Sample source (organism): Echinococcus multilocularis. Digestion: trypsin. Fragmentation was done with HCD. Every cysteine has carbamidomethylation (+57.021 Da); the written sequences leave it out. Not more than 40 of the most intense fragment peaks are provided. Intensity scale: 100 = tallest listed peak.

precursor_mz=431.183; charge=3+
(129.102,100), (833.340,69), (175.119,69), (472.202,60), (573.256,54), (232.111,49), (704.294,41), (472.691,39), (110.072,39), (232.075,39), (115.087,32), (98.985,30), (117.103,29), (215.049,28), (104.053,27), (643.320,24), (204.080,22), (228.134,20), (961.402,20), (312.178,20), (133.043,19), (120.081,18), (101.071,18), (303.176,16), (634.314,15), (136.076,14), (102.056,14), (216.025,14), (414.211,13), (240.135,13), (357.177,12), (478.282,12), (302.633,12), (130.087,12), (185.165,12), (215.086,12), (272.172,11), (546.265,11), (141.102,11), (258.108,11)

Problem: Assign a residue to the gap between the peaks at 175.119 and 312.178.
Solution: The separation is 137.059, consistent with histidine (H) at residue mass 137.059.

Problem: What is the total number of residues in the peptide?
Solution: The peptide has 10 residues.

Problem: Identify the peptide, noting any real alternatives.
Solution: ACVQEMTCHR - 0.99

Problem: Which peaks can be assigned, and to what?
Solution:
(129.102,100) none, (833.340,69) y6, (175.119,69) y1, (472.202,60) none, (573.256,54) y4, (232.111,49) none, (704.294,41) y5, (472.691,39) y7-NH3(2+), (110.072,39) immonium H, (232.075,39) b2, (115.087,32) none, (98.985,30) none, (117.103,29) none, (215.049,28) none, (104.053,27) immonium M, (643.320,24) none, (204.080,22) a2, (228.134,20) VQ internal, (961.402,20) y7, (312.178,20) y2, (133.043,19) immonium C(cam), (120.081,18) none, (101.071,18) immonium Q, (303.176,16) none, (634.314,15) none, (136.076,14) none, (102.056,14) immonium E, (216.025,14) none, (414.211,13) none, (240.135,13) none, (357.177,12) VQE internal, (478.282,12) none, (302.633,12) none, (130.087,12) none, (185.165,12) none, (215.086,12) none, (272.172,11) none, (546.265,11) none, (141.102,11) none, (258.108,11) QE internal

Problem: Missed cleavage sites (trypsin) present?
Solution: Zero.

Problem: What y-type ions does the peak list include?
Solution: y1, y2, y4, y5, y6 and y7.